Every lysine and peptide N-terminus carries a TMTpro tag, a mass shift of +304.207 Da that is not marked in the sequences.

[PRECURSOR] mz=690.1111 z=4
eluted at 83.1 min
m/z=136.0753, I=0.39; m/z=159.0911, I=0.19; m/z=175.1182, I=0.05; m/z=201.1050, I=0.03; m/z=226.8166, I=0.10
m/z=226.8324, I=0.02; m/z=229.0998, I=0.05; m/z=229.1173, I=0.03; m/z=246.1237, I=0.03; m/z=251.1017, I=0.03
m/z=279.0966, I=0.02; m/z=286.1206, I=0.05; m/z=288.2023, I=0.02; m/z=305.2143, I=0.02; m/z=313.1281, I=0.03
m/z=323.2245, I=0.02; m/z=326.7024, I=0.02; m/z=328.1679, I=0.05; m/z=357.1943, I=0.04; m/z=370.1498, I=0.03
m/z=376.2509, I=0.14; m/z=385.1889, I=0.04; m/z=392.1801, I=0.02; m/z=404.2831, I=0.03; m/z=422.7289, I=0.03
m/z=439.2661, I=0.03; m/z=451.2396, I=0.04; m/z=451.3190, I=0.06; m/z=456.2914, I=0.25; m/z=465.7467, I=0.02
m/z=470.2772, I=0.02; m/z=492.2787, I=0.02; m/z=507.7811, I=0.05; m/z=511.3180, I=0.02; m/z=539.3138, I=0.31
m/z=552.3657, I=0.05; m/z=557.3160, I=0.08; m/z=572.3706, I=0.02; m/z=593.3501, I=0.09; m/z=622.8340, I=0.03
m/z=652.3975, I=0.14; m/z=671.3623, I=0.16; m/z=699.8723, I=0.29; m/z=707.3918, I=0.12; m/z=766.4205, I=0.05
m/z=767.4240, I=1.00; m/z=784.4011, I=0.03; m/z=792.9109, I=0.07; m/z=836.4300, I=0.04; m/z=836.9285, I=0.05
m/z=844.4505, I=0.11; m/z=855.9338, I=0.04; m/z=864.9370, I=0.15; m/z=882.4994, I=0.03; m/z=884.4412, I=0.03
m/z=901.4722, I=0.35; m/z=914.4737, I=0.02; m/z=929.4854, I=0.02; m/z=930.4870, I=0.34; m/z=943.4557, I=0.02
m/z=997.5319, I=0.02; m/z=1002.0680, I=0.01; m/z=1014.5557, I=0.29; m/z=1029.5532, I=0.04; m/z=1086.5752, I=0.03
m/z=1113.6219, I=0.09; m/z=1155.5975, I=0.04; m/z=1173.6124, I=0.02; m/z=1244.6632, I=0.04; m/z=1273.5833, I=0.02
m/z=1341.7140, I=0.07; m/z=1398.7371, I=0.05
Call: AYIDYVGSWGPMVLGHNHPAIR, probability 99%
Mods: only the fixed ones
Chemical formula: C121[13C]7H190N32[15N]2O32S
Measured neutral mass: 2756.415 Da
Residues whose order the peaks leave open: P19-A20
Ions assigned: {"y1": 175.1182, "y2": 288.2023, "y4": 456.2914, "y5": 593.3501, "y6": 707.3918, "y7": 844.4505, "y7^2+": 422.7289, "y8": 901.4722, "y8^2+": 451.2396, "y9": 1014.5557, "y9^2+": 507.7811, "y10": 1113.6219, "y10^2+": 557.3160, "y11": 1244.6632, "y11^2+": 622.8340, "y12": 1341.7140, "y12^2+": 671.3623, "y13": 1398.7371, "y13^2+": 699.8723, "y14^2+": 792.9109, "y15^2+": 836.4300, "y16^2+": 864.9370, "y17^2+": 914.4737, "b1": 376.2509, "b2": 539.3138, "b3": 652.3975, "b4": 767.4240, "b5": 930.4870, "b6": 1029.5532, "b7": 1086.5752, "b8": 1173.6124, "y4-17": 439.2661, "y8-17": 884.4412, "y9-17": 997.5319, "y14-17^2+": 784.4011, "y16-18^2+": 855.9338, "b8-18": 1155.5975, "a2": 511.3180, "PM-28 internal": 201.1050, "PM internal": 229.0998, "ID internal": 229.1173, "DY-28 internal": 251.1017, "DY internal": 279.0966, "GPM internal": 286.1206, "PMV internal": 328.1679, "GPMV internal": 385.1889, "YID internal": 392.1801, "immonium Y": 136.0753, "immonium W": 159.0911, "cleaved tag": 305.2143, "y15^2+ M+1": 836.9285}

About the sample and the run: The digestion used trypsin. Acquisition instrument: Orbitrap Fusion Lumos.